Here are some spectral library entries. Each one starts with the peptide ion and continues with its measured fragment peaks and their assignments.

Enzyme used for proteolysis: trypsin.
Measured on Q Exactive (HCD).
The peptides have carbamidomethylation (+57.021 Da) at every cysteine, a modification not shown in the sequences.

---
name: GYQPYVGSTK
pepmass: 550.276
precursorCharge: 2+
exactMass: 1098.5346
ms2:
  - Mz: 83.488
    intensity: 3
  - Mz: 84.045
    intensity: 56
    assignment: "imm. Q-NH3"
  - Mz: 84.081
    intensity: 15
    assignment: "imm. K-NH3"
  - Mz: 86.097
    intensity: 27
  - Mz: 87.056
    intensity: 4
  - Mz: 97.486
    intensity: 6
  - Mz: 97.489
    intensity: 3
  - Mz: 98.061
    intensity: 3
  - Mz: 101.068
    intensity: 3
  - Mz: 101.072
    intensity: 100
    assignment: "imm. Q"
  - Mz: 101.075
    intensity: 4
  - Mz: 101.107
    intensity: 2
    assignment: "imm. K"
  - Mz: 102.055
    intensity: 6
  - Mz: 105.066
    intensity: 21
  - Mz: 110.072
    intensity: 4
  - Mz: 120.081
    intensity: 10
  - Mz: 127.087
    intensity: 5
  - Mz: 129.103
    intensity: 28
    assignment: "y1-H2O"
  - Mz: 130.087
    intensity: 10
    assignment: "y1-NH3"
  - Mz: 132.066
    intensity: 9
  - Mz: 136.076
    intensity: 72
    assignment: "imm. Y"
  - Mz: 140.879
    intensity: 3
  - Mz: 144.066
    intensity: 6
  - Mz: 145.061
    intensity: 4
  - Mz: 147.113
    intensity: 14
    assignment: "y1"
  - Mz: 158.092
    intensity: 2
  - Mz: 161.036
    intensity: 3
  - Mz: 171.076
    intensity: 3
  - Mz: 173.129
    intensity: 3
  - Mz: 175.072
    intensity: 3
  - Mz: 175.119
    intensity: 12
  - Mz: 177.031
    intensity: 3
  - Mz: 178.054
    intensity: 3
  - Mz: 181.061
    intensity: 8
  - Mz: 181.097
    intensity: 6
  - Mz: 185.093
    intensity: 3
  - Mz: 185.633
    intensity: 2
  - Mz: 187.144
    intensity: 3
  - Mz: 188.103
    intensity: 4
  - Mz: 193.097
    intensity: 99
    assignment: "a2"
  - Mz: 199.071
    intensity: 8
  - Mz: 199.108
    intensity: 3
  - Mz: 201.124
    intensity: 7
  - Mz: 207.113
    intensity: 3
  - Mz: 208.108
    intensity: 5
  - Mz: 209.092
    intensity: 7
  - Mz: 210.026
    intensity: 3
  - Mz: 216.098
    intensity: 29
  - Mz: 221.092
    intensity: 23
    assignment: "b2"
  - Mz: 230.150
    intensity: 5
    assignment: "y2-H2O"
  - Mz: 233.058
    intensity: 7
  - Mz: 233.129
    intensity: 19
  - Mz: 235.107
    intensity: 3
  - Mz: 235.144
    intensity: 8
  - Mz: 238.119
    intensity: 7
  - Mz: 244.092
    intensity: 4
  - Mz: 248.161
    intensity: 16
    assignment: "y2"
  - Mz: 249.052
    intensity: 12
  - Mz: 251.068
    intensity: 35
  - Mz: 258.145
    intensity: 6
  - Mz: 261.124
    intensity: 23
  - Mz: 272.523
    intensity: 2
  - Mz: 273.120
    intensity: 4
  - Mz: 292.129
    intensity: 3
  - Mz: 321.155
    intensity: 3
    assignment: "a3"
  - Mz: 327.130
    intensity: 3
  - Mz: 335.192
    intensity: 8
    assignment: "y3"
  - Mz: 342.166
    intensity: 3
  - Mz: 349.152
    intensity: 3
    assignment: "b3"
  - Mz: 356.192
    intensity: 2
  - Mz: 358.090
    intensity: 2
  - Mz: 359.643
    intensity: 5
  - Mz: 360.192
    intensity: 7
    assignment: "int. PYV"
  - Mz: 374.203
    intensity: 7
    assignment: "y4-H2O"
  - Mz: 392.214
    intensity: 36
    assignment: "y4"
  - Mz: 398.273
    intensity: 2
  - Mz: 410.166
    intensity: 3
  - Mz: 417.214
    intensity: 5
    assignment: "int. PYVG"
  - Mz: 422.221
    intensity: 3
  - Mz: 423.223
    intensity: 4
  - Mz: 431.228
    intensity: 12
    assignment: "y8-H2O^2+"
  - Mz: 431.666
    intensity: 3
  - Mz: 435.268
    intensity: 2
  - Mz: 443.231
    intensity: 5
  - Mz: 460.241
    intensity: 6
  - Mz: 473.273
    intensity: 3
    assignment: "y5-H2O"
  - Mz: 486.233
    intensity: 2
  - Mz: 491.283
    intensity: 26
    assignment: "y5"
  - Mz: 504.247
    intensity: 4
    assignment: "int. PYVGS"
  - Mz: 510.256
    intensity: 3
  - Mz: 528.242
    intensity: 4
  - Mz: 597.288
    intensity: 3
  - Mz: 649.234
    intensity: 3
  - Mz: 654.348
    intensity: 14
    assignment: "y6"
  - Mz: 733.392
    intensity: 6
    assignment: "y7-H2O"
  - Mz: 751.400
    intensity: 52
    assignment: "y7"
  - Mz: 771.352
    intensity: 13
  - Mz: 861.449
    intensity: 4
    assignment: "y8-H2O"
  - Mz: 862.430
    intensity: 6
    assignment: "y8-NH3"
  - Mz: 884.432
    intensity: 4
Chance of being right: 99%

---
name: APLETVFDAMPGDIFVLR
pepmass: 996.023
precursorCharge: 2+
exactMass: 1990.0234
ms2:
  - Mz: 137.070
    intensity: 2
  - Mz: 141.102
    intensity: 25
    assignment: "a2"
  - Mz: 153.411
    intensity: 5
  - Mz: 153.523
    intensity: 4
  - Mz: 158.093
    intensity: 3
    assignment: "y1-NH3"
  - Mz: 169.097
    intensity: 42
    assignment: "b2"
  - Mz: 173.129
    intensity: 4
    assignment: "int. TV-CO"
  - Mz: 175.119
    intensity: 28
    assignment: "y1"
  - Mz: 183.149
    intensity: 31
    assignment: "int. PL-CO"
  - Mz: 201.124
    intensity: 4
    assignment: "int. TV"
  - Mz: 211.144
    intensity: 33
    assignment: "int. PL"
  - Mz: 213.087
    intensity: 6
    assignment: "int. ET-H2O"
  - Mz: 223.144
    intensity: 2
  - Mz: 228.170
    intensity: 3
  - Mz: 231.098
    intensity: 3
    assignment: "int. ET"
  - Mz: 243.134
    intensity: 6
    assignment: "int. LE"
  - Mz: 247.144
    intensity: 2
    assignment: "int. VF"
  - Mz: 254.186
    intensity: 3
    assignment: "a3"
  - Mz: 261.160
    intensity: 3
    assignment: "int. IF"
  - Mz: 263.103
    intensity: 3
    assignment: "int. FD"
  - Mz: 264.171
    intensity: 16
    assignment: "b3-H2O"
  - Mz: 270.109
    intensity: 14
    assignment: "int. PGD"
  - Mz: 271.177
    intensity: 5
    assignment: "y2-NH3"
  - Mz: 282.181
    intensity: 20
    assignment: "b3"
  - Mz: 284.124
    intensity: 3
  - Mz: 288.203
    intensity: 7
    assignment: "y2"
  - Mz: 294.144
    intensity: 3
  - Mz: 298.140
    intensity: 2
  - Mz: 312.156
    intensity: 7
    assignment: "int. ETV-H2O"
  - Mz: 312.192
    intensity: 5
  - Mz: 326.171
    intensity: 7
    assignment: "int. LET-H2O"
  - Mz: 330.165
    intensity: 3
    assignment: "int. ETV"
  - Mz: 334.140
    intensity: 5
    assignment: "int. FDA"
  - Mz: 340.187
    intensity: 56
    assignment: "int. PLE"
  - Mz: 344.182
    intensity: 3
    assignment: "int. LET"
  - Mz: 348.191
    intensity: 3
    assignment: "int. TVF"
  - Mz: 355.198
    intensity: 6
  - Mz: 357.214
    intensity: 2
  - Mz: 360.228
    intensity: 3
    assignment: "int. IFV"
  - Mz: 362.172
    intensity: 3
    assignment: "int. VFD"
  - Mz: 365.219
    intensity: 4
  - Mz: 383.193
    intensity: 10
    assignment: "int. PGDI"
  - Mz: 383.229
    intensity: 8
    assignment: "a4"
  - Mz: 387.271
    intensity: 4
    assignment: "y3"
  - Mz: 393.213
    intensity: 2
    assignment: "b4-H2O"
  - Mz: 397.209
    intensity: 4
  - Mz: 411.224
    intensity: 25
    assignment: "b4"
  - Mz: 423.224
    intensity: 38
  - Mz: 433.209
    intensity: 4
    assignment: "int. VFDA"
  - Mz: 440.251
    intensity: 2
  - Mz: 441.235
    intensity: 18
    assignment: "int. PLET"
  - Mz: 449.240
    intensity: 2
  - Mz: 465.271
    intensity: 5
  - Mz: 467.249
    intensity: 3
  - Mz: 476.253
    intensity: 2
  - Mz: 484.278
    intensity: 5
    assignment: "a5"
  - Mz: 494.262
    intensity: 24
    assignment: "b5-H2O"
  - Mz: 494.298
    intensity: 4
  - Mz: 496.277
    intensity: 3
  - Mz: 502.266
    intensity: 4
  - Mz: 512.272
    intensity: 14
    assignment: "b5"
  - Mz: 512.309
    intensity: 4
  - Mz: 516.246
    intensity: 3
  - Mz: 522.293
    intensity: 11
  - Mz: 530.262
    intensity: 10
    assignment: "int. PGDIF"
  - Mz: 534.341
    intensity: 10
    assignment: "y4"
  - Mz: 540.301
    intensity: 4
    assignment: "int. PLETV"
  - Mz: 548.309
    intensity: 6
  - Mz: 565.336
    intensity: 7
  - Mz: 566.323
    intensity: 3
  - Mz: 583.346
    intensity: 9
    assignment: "a6"
  - Mz: 593.330
    intensity: 11
    assignment: "b6-H2O"
  - Mz: 601.336
    intensity: 3
  - Mz: 611.342
    intensity: 7
    assignment: "b6"
  - Mz: 629.330
    intensity: 9
    assignment: "int. PGDIFV"
  - Mz: 647.425
    intensity: 93
    assignment: "y5"
  - Mz: 687.372
    intensity: 3
    assignment: "int. PLETVF"
  - Mz: 742.415
    intensity: 4
  - Mz: 745.427
    intensity: 3
    assignment: "y6-NH3"
  - Mz: 762.453
    intensity: 5
    assignment: "y6"
  - Mz: 802.398
    intensity: 3
  - Mz: 819.473
    intensity: 5
    assignment: "y7"
  - Mz: 855.425
    intensity: 3
    assignment: "y15^2+"
  - Mz: 856.495
    intensity: 2
  - Mz: 873.433
    intensity: 5
    assignment: "b8"
  - Mz: 899.501
    intensity: 8
    assignment: "y8-NH3"
  - Mz: 916.526
    intensity: 100
    assignment: "y8"
  - Mz: 1047.566
    intensity: 32
    assignment: "y9"
  - Mz: 1118.603
    intensity: 92
    assignment: "y10"
  - Mz: 1216.607
    intensity: 3
    assignment: "y11-NH3"
  - Mz: 1233.631
    intensity: 45
    assignment: "y11"
  - Mz: 1380.700
    intensity: 89
    assignment: "y12"
  - Mz: 1479.767
    intensity: 28
    assignment: "y13"
  - Mz: 1537.799
    intensity: 2
  - Mz: 1580.817
    intensity: 29
    assignment: "y14"
  - Mz: 1691.847
    intensity: 4
    assignment: "y15-H2O"
  - Mz: 1692.853
    intensity: 5
    assignment: "y15-H2O isotope"
  - Mz: 1709.859
    intensity: 12
    assignment: "y15"
  - Mz: 1822.944
    intensity: 6
    assignment: "y16"
  - Mz: 1823.940
    intensity: 9
    assignment: "y16 isotope"
Chance of being right: 98%

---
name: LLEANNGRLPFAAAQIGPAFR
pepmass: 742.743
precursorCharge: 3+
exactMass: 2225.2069
ms2:
  - Mz: 157.134
    intensity: 10
  - Mz: 158.092
    intensity: 10
    assignment: "y1-NH3"
  - Mz: 159.092
    intensity: 29
  - Mz: 169.086
    intensity: 13
  - Mz: 169.097
    intensity: 8
    assignment: "int. PA"
  - Mz: 173.129
    intensity: 25
  - Mz: 175.119
    intensity: 51
    assignment: "y1"
  - Mz: 176.020
    intensity: 8
  - Mz: 177.102
    intensity: 11
  - Mz: 178.054
    intensity: 43
  - Mz: 181.122
    intensity: 13
  - Mz: 183.113
    intensity: 15
  - Mz: 183.149
    intensity: 18
    assignment: "int. LP-CO"
  - Mz: 185.092
    intensity: 18
  - Mz: 185.165
    intensity: 16
  - Mz: 186.124
    intensity: 10
  - Mz: 187.071
    intensity: 12
  - Mz: 187.108
    intensity: 11
  - Mz: 197.129
    intensity: 18
  - Mz: 199.072
    intensity: 10
  - Mz: 199.108
    intensity: 12
  - Mz: 199.181
    intensity: 89
    assignment: "a2"
  - Mz: 200.103
    intensity: 14
    assignment: "int. AQ"
  - Mz: 200.139
    intensity: 22
  - Mz: 201.123
    intensity: 32
  - Mz: 210.025
    intensity: 59
  - Mz: 211.109
    intensity: 8
  - Mz: 211.145
    intensity: 14
    assignment: "int. LP"
  - Mz: 212.103
    intensity: 9
  - Mz: 213.087
    intensity: 11
  - Mz: 213.160
    intensity: 11
  - Mz: 215.139
    intensity: 23
    assignment: "int. LE-CO"
  - Mz: 217.134
    intensity: 13
    assignment: "int. PF-CO"
  - Mz: 226.119
    intensity: 17
    assignment: "int. GPA"
  - Mz: 227.143
    intensity: 16
  - Mz: 227.176
    intensity: 35
    assignment: "b2"
  - Mz: 228.134
    intensity: 16
  - Mz: 229.118
    intensity: 13
  - Mz: 232.075
    intensity: 8
  - Mz: 233.165
    intensity: 32
  - Mz: 243.134
    intensity: 15
    assignment: "int. LE"
  - Mz: 244.094
    intensity: 11
  - Mz: 244.166
    intensity: 14
  - Mz: 245.129
    intensity: 9
    assignment: "int. PF"
  - Mz: 251.068
    intensity: 13
  - Mz: 258.145
    intensity: 9
  - Mz: 261.160
    intensity: 41
  - Mz: 295.191
    intensity: 15
  - Mz: 298.177
    intensity: 12
  - Mz: 305.161
    intensity: 9
    assignment: "y2-NH3"
  - Mz: 316.166
    intensity: 11
    assignment: "int. PFA"
  - Mz: 322.188
    intensity: 15
    assignment: "y2"
  - Mz: 325.187
    intensity: 14
  - Mz: 383.168
    intensity: 8
  - Mz: 387.203
    intensity: 13
    assignment: "int. PFAA"
  - Mz: 436.242
    intensity: 13
  - Mz: 473.251
    intensity: 14
    assignment: "y4-NH3"
  - Mz: 490.278
    intensity: 17
    assignment: "y4"
  - Mz: 492.785
    intensity: 28
  - Mz: 528.302
    intensity: 17
  - Mz: 530.273
    intensity: 22
    assignment: "y5-NH3"
  - Mz: 547.299
    intensity: 100
    assignment: "y5"
  - Mz: 571.291
    intensity: 10
  - Mz: 642.301
    intensity: 9
  - Mz: 643.361
    intensity: 11
    assignment: "y6-NH3"
  - Mz: 648.859
    intensity: 8
    assignment: "b12^2+"
  - Mz: 660.383
    intensity: 55
    assignment: "y6"
  - Mz: 684.884
    intensity: 10
  - Mz: 708.417
    intensity: 13
  - Mz: 730.448
    intensity: 10
  - Mz: 755.379
    intensity: 12
  - Mz: 770.436
    intensity: 9
  - Mz: 771.417
    intensity: 12
    assignment: "y7-NH3"
  - Mz: 788.441
    intensity: 25
    assignment: "y7"
  - Mz: 842.463
    intensity: 11
  - Mz: 851.428
    intensity: 8
  - Mz: 859.478
    intensity: 23
    assignment: "y8"
  - Mz: 868.467
    intensity: 13
    assignment: "b8"
  - Mz: 869.458
    intensity: 13
  - Mz: 871.480
    intensity: 17
  - Mz: 900.487
    intensity: 36
    assignment: "y17^2+"
  - Mz: 900.995
    intensity: 49
    assignment: "y17^2+ isotope"
  - Mz: 913.486
    intensity: 10
    assignment: "y9-NH3"
  - Mz: 927.992
    intensity: 13
  - Mz: 930.518
    intensity: 32
    assignment: "y9"
  - Mz: 936.006
    intensity: 48
    assignment: "y18^2+"
  - Mz: 940.582
    intensity: 46
  - Mz: 945.484
    intensity: 13
  - Mz: 981.542
    intensity: 12
    assignment: "b9"
  - Mz: 991.513
    intensity: 15
    assignment: "y19-H2O^2+"
  - Mz: 999.508
    intensity: 10
  - Mz: 1000.526
    intensity: 59
    assignment: "y19^2+"
  - Mz: 1001.545
    intensity: 33
    assignment: "y10"
  - Mz: 1013.526
    intensity: 11
  - Mz: 1048.550
    intensity: 10
    assignment: "y20-NH3^2+"
  - Mz: 1126.651
    intensity: 15
  - Mz: 1225.696
    intensity: 10
  - Mz: 1245.673
    intensity: 25
    assignment: "y12"
  - Mz: 1411.785
    intensity: 8
  - Mz: 1439.780
    intensity: 8
Chance of being right: 99%

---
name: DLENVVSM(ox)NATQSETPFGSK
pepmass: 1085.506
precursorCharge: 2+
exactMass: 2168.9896
ms2:
  - Mz: 168.066
    intensity: 3
  - Mz: 169.098
    intensity: 4
    assignment: "int. VS-H2O"
  - Mz: 175.119
    intensity: 5
  - Mz: 178.053
    intensity: 6
  - Mz: 183.113
    intensity: 3
  - Mz: 186.076
    intensity: 3
  - Mz: 186.124
    intensity: 9
    assignment: "int. NV-CO"
  - Mz: 187.108
    intensity: 3
    assignment: "int. VS"
  - Mz: 201.124
    intensity: 36
    assignment: "a2"
  - Mz: 204.087
    intensity: 6
  - Mz: 210.026
    intensity: 9
  - Mz: 214.119
    intensity: 10
    assignment: "int. NV"
  - Mz: 216.099
    intensity: 3
    assignment: "int. QS"
  - Mz: 217.134
    intensity: 4
    assignment: "int. PF-CO"
  - Mz: 226.082
    intensity: 12
    assignment: "int. EN-H2O"
  - Mz: 229.119
    intensity: 30
    assignment: "b2"
  - Mz: 234.145
    intensity: 5
    assignment: "y2"
  - Mz: 243.134
    intensity: 5
    assignment: "int. LE"
  - Mz: 244.093
    intensity: 17
    assignment: "int. EN"
  - Mz: 245.129
    intensity: 3
    assignment: "int. PF"
  - Mz: 251.068
    intensity: 5
  - Mz: 252.135
    intensity: 2
  - Mz: 255.171
    intensity: 6
  - Mz: 262.086
    intensity: 3
    assignment: "int. M(ox)N"
  - Mz: 269.125
    intensity: 2
  - Mz: 273.156
    intensity: 3
    assignment: "y3-H2O"
  - Mz: 280.130
    intensity: 3
  - Mz: 283.166
    intensity: 7
  - Mz: 291.167
    intensity: 22
    assignment: "y3"
  - Mz: 297.157
    intensity: 3
  - Mz: 302.150
    intensity: 4
    assignment: "int. PFG"
  - Mz: 313.188
    intensity: 4
    assignment: "int. NVV"
  - Mz: 314.171
    intensity: 3
  - Mz: 325.150
    intensity: 7
    assignment: "int. ENV-H2O"
  - Mz: 329.147
    intensity: 4
  - Mz: 340.151
    intensity: 3
    assignment: "b3-H2O"
  - Mz: 343.162
    intensity: 8
    assignment: "int. ENV"
  - Mz: 349.119
    intensity: 4
    assignment: "int. SM(ox)N"
  - Mz: 357.178
    intensity: 5
    assignment: "int. LEN"
  - Mz: 358.161
    intensity: 21
    assignment: "b3"
  - Mz: 385.172
    intensity: 5
  - Mz: 389.183
    intensity: 7
    assignment: "int. PFGS"
  - Mz: 407.193
    intensity: 6
  - Mz: 409.173
    intensity: 2
  - Mz: 412.209
    intensity: 6
  - Mz: 420.156
    intensity: 5
    assignment: "int. SM(ox)NA"
  - Mz: 427.184
    intensity: 6
  - Mz: 438.235
    intensity: 13
    assignment: "y4"
  - Mz: 441.162
    intensity: 2
  - Mz: 454.194
    intensity: 4
    assignment: "b4-H2O"
  - Mz: 455.179
    intensity: 4
    assignment: "b4-NH3"
  - Mz: 456.247
    intensity: 3
    assignment: "int. LENV"
  - Mz: 472.205
    intensity: 30
    assignment: "b4"
  - Mz: 503.193
    intensity: 2
  - Mz: 508.241
    intensity: 5
  - Mz: 517.278
    intensity: 11
    assignment: "y5-H2O"
  - Mz: 525.268
    intensity: 3
  - Mz: 526.252
    intensity: 14
  - Mz: 535.288
    intensity: 100
    assignment: "y5"
  - Mz: 543.278
    intensity: 9
    assignment: "a5"
  - Mz: 554.247
    intensity: 9
    assignment: "b5-NH3"
  - Mz: 571.273
    intensity: 37
    assignment: "b5"
  - Mz: 618.329
    intensity: 7
    assignment: "y6-H2O"
  - Mz: 623.317
    intensity: 9
  - Mz: 625.322
    intensity: 3
  - Mz: 636.336
    intensity: 28
    assignment: "y6"
  - Mz: 653.315
    intensity: 5
    assignment: "b6-NH3"
  - Mz: 670.345
    intensity: 5
    assignment: "b6"
  - Mz: 747.365
    intensity: 2
    assignment: "y7-H2O"
  - Mz: 748.328
    intensity: 3
  - Mz: 765.380
    intensity: 8
    assignment: "y7"
  - Mz: 778.434
    intensity: 3
  - Mz: 787.330
    intensity: 2
  - Mz: 834.401
    intensity: 4
    assignment: "y8-H2O"
  - Mz: 852.411
    intensity: 27
    assignment: "y8"
  - Mz: 963.445
    intensity: 9
    assignment: "y9-NH3"
  - Mz: 980.469
    intensity: 7
    assignment: "y9"
  - Mz: 1063.509
    intensity: 3
    assignment: "y10-H2O"
  - Mz: 1068.292
    intensity: 10
  - Mz: 1081.516
    intensity: 18
    assignment: "y10"
  - Mz: 1089.489
    intensity: 3
    assignment: "b10"
  - Mz: 1134.535
    intensity: 2
    assignment: "y11-H2O"
  - Mz: 1152.549
    intensity: 9
    assignment: "y11"
  - Mz: 1231.577
    intensity: 2
  - Mz: 1249.586
    intensity: 3
  - Mz: 1266.595
    intensity: 10
    assignment: "y12"
  - Mz: 1337.653
    intensity: 4
  - Mz: 1349.633
    intensity: 6
    assignment: "y13-CH4SO"
  - Mz: 1413.642
    intensity: 4
    assignment: "y13"
  - Mz: 1418.658
    intensity: 4
  - Mz: 1419.655
    intensity: 5
  - Mz: 1436.668
    intensity: 22
    assignment: "y14-CH4SO"
  - Mz: 1482.652
    intensity: 2
    assignment: "y14-H2O"
  - Mz: 1483.645
    intensity: 4
    assignment: "y14-NH3"
  - Mz: 1500.666
    intensity: 16
    assignment: "y14"
  - Mz: 1517.717
    intensity: 5
  - Mz: 1519.720
    intensity: 3
  - Mz: 1535.738
    intensity: 13
    assignment: "y15-CH4SO"
  - Mz: 1582.714
    intensity: 3
    assignment: "y15-NH3"
  - Mz: 1599.740
    intensity: 9
    assignment: "y15"
Chance of being right: 99%

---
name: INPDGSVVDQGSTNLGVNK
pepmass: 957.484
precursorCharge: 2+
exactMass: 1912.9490
ms2:
  - Mz: 141.102
    intensity: 9
  - Mz: 147.113
    intensity: 16
    assignment: "y1"
  - Mz: 157.097
    intensity: 6
    assignment: "int. GV"
  - Mz: 183.113
    intensity: 22
  - Mz: 185.092
    intensity: 13
    assignment: "int. PD-CO"
  - Mz: 195.077
    intensity: 6
  - Mz: 200.140
    intensity: 9
    assignment: "a2"
  - Mz: 209.093
    intensity: 8
  - Mz: 211.108
    intensity: 16
    assignment: "b2-NH3"
  - Mz: 212.103
    intensity: 10
    assignment: "int. NP"
  - Mz: 213.087
    intensity: 45
    assignment: "int. PD"
  - Mz: 226.119
    intensity: 34
  - Mz: 228.135
    intensity: 52
    assignment: "b2"
  - Mz: 243.145
    intensity: 8
    assignment: "y2-H2O"
  - Mz: 244.129
    intensity: 31
    assignment: "y2-NH3"
  - Mz: 260.088
    intensity: 6
    assignment: "int. DGS"
  - Mz: 261.156
    intensity: 83
    assignment: "y2"
  - Mz: 270.109
    intensity: 73
    assignment: "int. PDG"
  - Mz: 292.093
    intensity: 5
  - Mz: 310.104
    intensity: 6
  - Mz: 311.135
    intensity: 7
  - Mz: 312.120
    intensity: 7
  - Mz: 321.120
    intensity: 15
  - Mz: 327.130
    intensity: 8
    assignment: "int. NPD"
  - Mz: 329.146
    intensity: 10
  - Mz: 339.130
    intensity: 66
  - Mz: 341.146
    intensity: 12
  - Mz: 343.197
    intensity: 7
    assignment: "y3-NH3"
  - Mz: 357.141
    intensity: 57
    assignment: "int. PDGS"
  - Mz: 359.156
    intensity: 6
    assignment: "int. DGSV"
  - Mz: 360.224
    intensity: 16
    assignment: "y3"
  - Mz: 374.168
    intensity: 8
    assignment: "int. QGST"
  - Mz: 384.151
    intensity: 6
    assignment: "int. NPDG"
  - Mz: 410.204
    intensity: 19
  - Mz: 417.246
    intensity: 85
    assignment: "y4"
  - Mz: 420.188
    intensity: 13
  - Mz: 423.188
    intensity: 6
    assignment: "b4-NH3"
  - Mz: 428.214
    intensity: 37
  - Mz: 436.147
    intensity: 10
  - Mz: 438.199
    intensity: 61
  - Mz: 453.173
    intensity: 13
  - Mz: 454.156
    intensity: 12
  - Mz: 456.209
    intensity: 43
    assignment: "int. PDGSV"
  - Mz: 464.142
    intensity: 7
  - Mz: 471.184
    intensity: 13
  - Mz: 473.235
    intensity: 9
  - Mz: 480.210
    intensity: 8
    assignment: "b5-NH3"
  - Mz: 507.221
    intensity: 8
  - Mz: 509.272
    intensity: 5
    assignment: "y10^2+"
  - Mz: 527.283
    intensity: 18
  - Mz: 530.330
    intensity: 37
    assignment: "y5"
  - Mz: 535.216
    intensity: 8
  - Mz: 537.267
    intensity: 14
  - Mz: 549.231
    intensity: 11
  - Mz: 552.242
    intensity: 18
  - Mz: 553.225
    intensity: 10
  - Mz: 555.278
    intensity: 26
    assignment: "int. PDGSVV"
  - Mz: 566.256
    intensity: 6
    assignment: "b6-H2O"
  - Mz: 567.241
    intensity: 9
    assignment: "b6-NH3"
  - Mz: 570.252
    intensity: 9
  - Mz: 584.267
    intensity: 14
    assignment: "b6"
  - Mz: 612.299
    intensity: 6
  - Mz: 627.346
    intensity: 8
    assignment: "y6-NH3"
  - Mz: 641.289
    intensity: 5
  - Mz: 644.374
    intensity: 28
    assignment: "y6"
  - Mz: 648.302
    intensity: 7
  - Mz: 652.294
    intensity: 12
  - Mz: 665.328
    intensity: 6
    assignment: "b7-H2O"
  - Mz: 669.322
    intensity: 9
  - Mz: 670.305
    intensity: 31
  - Mz: 683.336
    intensity: 7
    assignment: "b7"
  - Mz: 687.331
    intensity: 6
  - Mz: 716.320
    intensity: 12
  - Mz: 745.421
    intensity: 25
    assignment: "y7"
  - Mz: 780.355
    intensity: 5
  - Mz: 798.362
    intensity: 9
  - Mz: 815.386
    intensity: 10
  - Mz: 832.454
    intensity: 21
    assignment: "y8"
  - Mz: 837.374
    intensity: 8
  - Mz: 843.919
    intensity: 24
    assignment: "y17^2+"
  - Mz: 855.383
    intensity: 13
  - Mz: 872.402
    intensity: 8
  - Mz: 889.474
    intensity: 74
    assignment: "y9"
  - Mz: 936.453
    intensity: 7
  - Mz: 971.479
    intensity: 6
  - Mz: 999.519
    intensity: 10
    assignment: "y10-H2O"
  - Mz: 1000.507
    intensity: 45
    assignment: "y10-NH3"
  - Mz: 1017.533
    intensity: 46
    assignment: "y10"
  - Mz: 1114.550
    intensity: 8
    assignment: "y11-H2O"
  - Mz: 1115.535
    intensity: 16
    assignment: "y11-NH3"
  - Mz: 1132.560
    intensity: 100
    assignment: "y11"
  - Mz: 1157.503
    intensity: 6
  - Mz: 1213.622
    intensity: 7
    assignment: "y12-H2O"
  - Mz: 1214.606
    intensity: 11
    assignment: "y12-NH3"
  - Mz: 1231.629
    intensity: 91
    assignment: "y12"
  - Mz: 1330.698
    intensity: 24
    assignment: "y13"
  - Mz: 1417.733
    intensity: 9
    assignment: "y14"
  - Mz: 1474.754
    intensity: 25
    assignment: "y15"
  - Mz: 1589.778
    intensity: 10
    assignment: "y16"
  - Mz: 1686.827
    intensity: 14
    assignment: "y17"
Chance of being right: 99%